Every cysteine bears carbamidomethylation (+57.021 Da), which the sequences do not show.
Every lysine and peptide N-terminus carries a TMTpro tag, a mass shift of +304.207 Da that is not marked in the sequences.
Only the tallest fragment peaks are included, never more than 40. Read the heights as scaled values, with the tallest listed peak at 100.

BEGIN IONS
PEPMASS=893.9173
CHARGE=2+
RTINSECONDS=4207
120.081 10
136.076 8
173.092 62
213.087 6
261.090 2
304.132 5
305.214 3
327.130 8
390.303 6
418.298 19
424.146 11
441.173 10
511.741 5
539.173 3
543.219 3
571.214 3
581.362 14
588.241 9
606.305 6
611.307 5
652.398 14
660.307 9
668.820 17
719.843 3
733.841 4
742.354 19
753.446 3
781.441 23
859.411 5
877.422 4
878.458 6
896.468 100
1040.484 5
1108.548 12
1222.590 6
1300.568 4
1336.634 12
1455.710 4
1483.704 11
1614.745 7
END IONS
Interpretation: IYAEDPDNNFMPG (prob. 99%)
Elemental formula: C73[13C]7H116N16[15N]2O26S; Theoretical neutral mass: 1785.8204 Da; Precursor mass error: -0.2 ppm; Intensity explained: 77%; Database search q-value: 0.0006; Observed mass: 1785.820 Da; Cleavage: one end was not made by the enzyme
Fragment matches:
m/z 120.081: immonium F
m/z 136.076: immonium Y
m/z 173.092: y2
m/z 213.087: internal-DP
m/z 304.132: y3
m/z 305.214: intact tag
m/z 327.130: internal-PDN
m/z 390.303: a1
m/z 418.298: b1
m/z 441.173: internal-PDNN
m/z 581.362: b2
m/z 588.241: internal-PDNNF
m/z 652.398: b3
m/z 753.446: a4
m/z 781.441: b4
m/z 878.458: b5-H2O
m/z 896.468: b5
m/z 1108.548: b7
m/z 1222.590: b8
m/z 1336.634: b9
m/z 1455.710: a10
m/z 1483.704: b10
m/z 1614.745: b11

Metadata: Material from Mus musculus was analysed. Conditions of this sample: extract: streptavidin-enriched biotinylated proteins; fraction: fraction 3. Digestion was done with trypsin. Acquired with HCD fragmentation.